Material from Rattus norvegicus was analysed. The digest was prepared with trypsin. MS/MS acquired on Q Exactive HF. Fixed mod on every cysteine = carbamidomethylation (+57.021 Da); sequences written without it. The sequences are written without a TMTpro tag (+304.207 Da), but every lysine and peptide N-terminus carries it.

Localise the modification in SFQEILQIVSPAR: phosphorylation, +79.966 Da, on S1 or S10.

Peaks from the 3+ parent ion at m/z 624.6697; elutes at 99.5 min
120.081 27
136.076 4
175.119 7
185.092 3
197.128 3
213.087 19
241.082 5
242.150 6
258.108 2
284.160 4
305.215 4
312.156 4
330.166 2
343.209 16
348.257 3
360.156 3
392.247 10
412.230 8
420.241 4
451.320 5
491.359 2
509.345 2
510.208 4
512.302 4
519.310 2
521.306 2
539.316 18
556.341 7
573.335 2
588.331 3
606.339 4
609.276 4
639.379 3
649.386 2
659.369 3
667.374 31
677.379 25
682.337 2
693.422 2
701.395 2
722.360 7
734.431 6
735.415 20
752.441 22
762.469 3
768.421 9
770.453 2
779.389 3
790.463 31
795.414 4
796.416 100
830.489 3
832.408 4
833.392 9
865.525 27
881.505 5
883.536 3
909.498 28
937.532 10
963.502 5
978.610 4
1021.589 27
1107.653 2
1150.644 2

Site = S10; peptide = SFQEILQIVS(ph)PAR. Checked against b3 at 667.374, b4 at 796.416 and b5 at 909.498: S10 fits, no fit for S1.

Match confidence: 99%
Interpreted peaks:
120.081  imm(F)
175.119  y1
242.150  int LQ
258.108  int QE
305.215  whole tag
343.209  y3
392.247  b1
412.230  y4-H3PO4
510.208  y4
521.306  b2-H2O
539.316  b2
609.276  y5
639.379  a3
667.374  b3
722.360  y6
752.441  y7-H3PO4
768.421  a4
779.389  b4-NH3
796.416  b4
832.408  y7-H2O
833.392  y7-NH3
865.525  y8-H3PO4
881.505  a5
909.498  b5
963.502  y8
978.610  y9-H3PO4
1107.653  y10-H3PO4
1150.644  b7